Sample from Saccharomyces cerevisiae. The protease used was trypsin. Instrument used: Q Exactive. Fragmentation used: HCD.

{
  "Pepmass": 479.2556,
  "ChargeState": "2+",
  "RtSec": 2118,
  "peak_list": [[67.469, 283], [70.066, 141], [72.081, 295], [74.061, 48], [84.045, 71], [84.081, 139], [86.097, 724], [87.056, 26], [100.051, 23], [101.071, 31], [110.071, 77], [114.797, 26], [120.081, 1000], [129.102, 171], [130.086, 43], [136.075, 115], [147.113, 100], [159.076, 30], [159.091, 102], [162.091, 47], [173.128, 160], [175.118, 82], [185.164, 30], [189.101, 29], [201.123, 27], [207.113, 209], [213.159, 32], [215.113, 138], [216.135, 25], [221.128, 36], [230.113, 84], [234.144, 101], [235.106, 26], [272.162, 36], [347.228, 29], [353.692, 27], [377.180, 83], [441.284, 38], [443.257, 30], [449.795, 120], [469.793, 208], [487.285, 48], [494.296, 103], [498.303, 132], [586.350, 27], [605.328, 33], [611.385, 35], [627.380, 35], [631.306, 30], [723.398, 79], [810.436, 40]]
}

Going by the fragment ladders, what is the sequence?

Precursor m/z 479.2556, charge 2+, neutral mass 956.497 Da.

y ions in order from the C-terminus, measured from water plus a proton (19.018):
y1 147.113: +128.095 = K
y2 234.144: +87.031 = S
y3 347.228: +113.084 = L/I
y4 494.296: +147.068 = F
y6 723.398: +229.102 = a gap, perhaps Q + T
y7 810.436: +87.038 = S
What remains between the final y ion and the whole peptide (MH+)? 147.07 = F

These singly charged ions give only part of the sequence: FS<gap 229.102>FLSK. Each L may be isoleucine.

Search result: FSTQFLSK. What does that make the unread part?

Gap 229.102 -> TQ (229.106)
Total: 956.497 Da calculated, 956.497 Da from the precursor.

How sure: confident, 99%
Fragment ions: 74.06 is imm(T), 84.05 is imm(Q-NH3), 84.08 is imm(K-NH3), 86.10 is imm(L/I), 101.07 is imm(Q), 120.08 is imm(F), 129.10 is y1-H2O, 130.09 is y1-NH3, 147.11 is y1, 173.13 is int. LS-CO, 201.12 is int. LS, 207.11 is a2, 216.14 is y2-H2O, 230.11 is int. TQ, 234.14 is y2, 235.11 is b2, 347.23 is y3, 353.69 is y6-NH3(2+), 377.18 is int. TQF, 494.30 is y4, 605.33 is y5-NH3, 723.40 is y6, 810.44 is y7